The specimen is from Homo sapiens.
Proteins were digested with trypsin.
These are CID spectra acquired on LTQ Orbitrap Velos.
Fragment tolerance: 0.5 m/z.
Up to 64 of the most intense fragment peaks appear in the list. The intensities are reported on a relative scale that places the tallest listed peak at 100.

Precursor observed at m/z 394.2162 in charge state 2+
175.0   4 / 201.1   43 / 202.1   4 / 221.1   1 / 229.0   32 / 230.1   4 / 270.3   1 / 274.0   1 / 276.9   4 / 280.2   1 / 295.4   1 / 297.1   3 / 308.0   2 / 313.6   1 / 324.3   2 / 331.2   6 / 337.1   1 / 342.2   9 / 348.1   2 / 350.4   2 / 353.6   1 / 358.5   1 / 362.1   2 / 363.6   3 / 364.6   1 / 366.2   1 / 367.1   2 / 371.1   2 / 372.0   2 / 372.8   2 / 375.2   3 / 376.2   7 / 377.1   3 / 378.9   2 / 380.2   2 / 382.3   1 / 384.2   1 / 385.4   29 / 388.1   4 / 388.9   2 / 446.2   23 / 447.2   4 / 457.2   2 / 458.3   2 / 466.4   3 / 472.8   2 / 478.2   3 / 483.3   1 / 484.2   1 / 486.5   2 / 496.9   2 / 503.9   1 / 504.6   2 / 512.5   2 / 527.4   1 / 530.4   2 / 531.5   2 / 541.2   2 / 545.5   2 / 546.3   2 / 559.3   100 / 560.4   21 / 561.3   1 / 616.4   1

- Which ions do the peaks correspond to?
    175.0 y_1
  331.2 y_3
  446.2 y_4
  559.3 y_5
  229.0 b_2
  342.2 b_3
  457.2 b_4
  201.1 a_2
  385.4 parent-H2O(2+)
  447.2 y_4 isotope
  560.4 y_5 isotope

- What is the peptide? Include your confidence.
  DILDGVR
Match confidence: secure, 98%

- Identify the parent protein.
  BRCA1-A complex subunit RAP80 (UIMC1, Q96RL1), residues 468 to 474.

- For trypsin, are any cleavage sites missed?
  No missed cleavages.

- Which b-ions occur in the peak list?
  b2, b3 and b4.